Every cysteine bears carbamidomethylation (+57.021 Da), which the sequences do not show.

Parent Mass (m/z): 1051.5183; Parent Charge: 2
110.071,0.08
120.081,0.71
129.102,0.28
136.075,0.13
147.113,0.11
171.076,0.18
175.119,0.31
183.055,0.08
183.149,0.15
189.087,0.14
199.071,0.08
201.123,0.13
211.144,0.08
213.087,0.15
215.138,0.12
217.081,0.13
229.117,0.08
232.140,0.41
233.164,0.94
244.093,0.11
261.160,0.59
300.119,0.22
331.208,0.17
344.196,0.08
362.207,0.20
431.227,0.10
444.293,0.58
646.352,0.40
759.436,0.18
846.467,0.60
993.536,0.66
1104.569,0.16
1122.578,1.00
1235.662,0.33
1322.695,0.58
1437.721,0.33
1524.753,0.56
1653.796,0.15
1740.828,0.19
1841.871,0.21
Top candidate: FITSESDSIEFSISDLVGR
Probability correct: 99%
Runners-up: nothing close
Calculated mass: 2101.0215 Da
Precursor error: +0.2 ppm
Bonds covered: 16 of 18
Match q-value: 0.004
Neutral mass: 2101.022 Da
Residues the ladder does not order: F1-I2, S14-D15
Labelled peaks: 120.081 imm. F | 171.076 internal TS-18 | 175.119 y1 | 189.087 internal TS | 199.071 internal SE-18 | 201.123 internal SI | 215.138 internal IT | 217.081 internal SE | 229.117 internal DL | 232.140 y2 | 233.164 a2 | 261.160 b2 | 331.208 y3 | 344.196 b3-18 | 362.207 b3 | 431.227 b4-18 | 444.293 y4 | 646.352 y6 | 759.436 y7 | 846.467 y8 | 993.536 y9 | 1104.569 y10-18 | 1122.578 y10 | 1235.662 y11 | 1322.695 y12 | 1437.721 y13 | 1524.753 y14 | 1653.796 y15 | 1740.828 y16 | 1841.871 y17

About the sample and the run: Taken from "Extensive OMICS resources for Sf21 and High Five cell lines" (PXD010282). The study's record names Spodoptera frugiperda and Trichoplusia ni. Experimental condition: strain: Sf21; material: cells; extract: tryptic peptides, high pH reversed-phase prefractionated; method: MaxQuant Andromeda peak list, HCD FTMS. The peptides result from digestion with trypsin. These are deconvoluted peaks, so an ion of higher charge, the precursor included, can appear at its 1+ m/z.